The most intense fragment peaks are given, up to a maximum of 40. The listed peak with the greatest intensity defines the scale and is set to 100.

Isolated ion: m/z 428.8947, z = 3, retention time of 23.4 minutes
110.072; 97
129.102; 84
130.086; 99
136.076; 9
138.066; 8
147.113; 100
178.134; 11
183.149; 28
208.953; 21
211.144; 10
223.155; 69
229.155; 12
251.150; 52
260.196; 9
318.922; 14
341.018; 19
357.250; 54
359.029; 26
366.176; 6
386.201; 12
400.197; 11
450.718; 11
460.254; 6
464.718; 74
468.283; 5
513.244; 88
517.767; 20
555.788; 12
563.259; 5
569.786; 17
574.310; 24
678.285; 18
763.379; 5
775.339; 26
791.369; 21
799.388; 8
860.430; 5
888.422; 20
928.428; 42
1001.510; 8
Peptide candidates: {"HIDRNYEPLK": "99%"}
Mods: none; Calculated monoisotopic mass: 1283.6622 Da; Protein match: Epidermal growth factor receptor kinase substrate 8 (EPS8, Q12929); Taxon: Homo sapiens; Neutral mass: 1283.662 Da
Matched peaks: y1 = 147.113, y2 = 260.196, y3 = 357.250, y7²⁺ = 460.254, y8²⁺ = 517.767, y9²⁺ = 574.310, b2 = 251.150, b3 = 366.176, b6 = 799.388, b6²⁺ = 400.197, b7 = 928.428, b7²⁺ = 464.718, b8²⁺ = 513.244, b9²⁺ = 569.786, y1-H2O = 129.102, y1-NH3 = 130.086, y4-H2O = 468.283, a2 = 223.155, int. PL-CO = 183.149, int. PL = 211.144, int. RNYE = 563.259, immonium H = 110.072, immonium Y = 136.076

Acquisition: This one is from Homo sapiens. The enzyme used for digestion was trypsin. Fragmentation mode: HCD.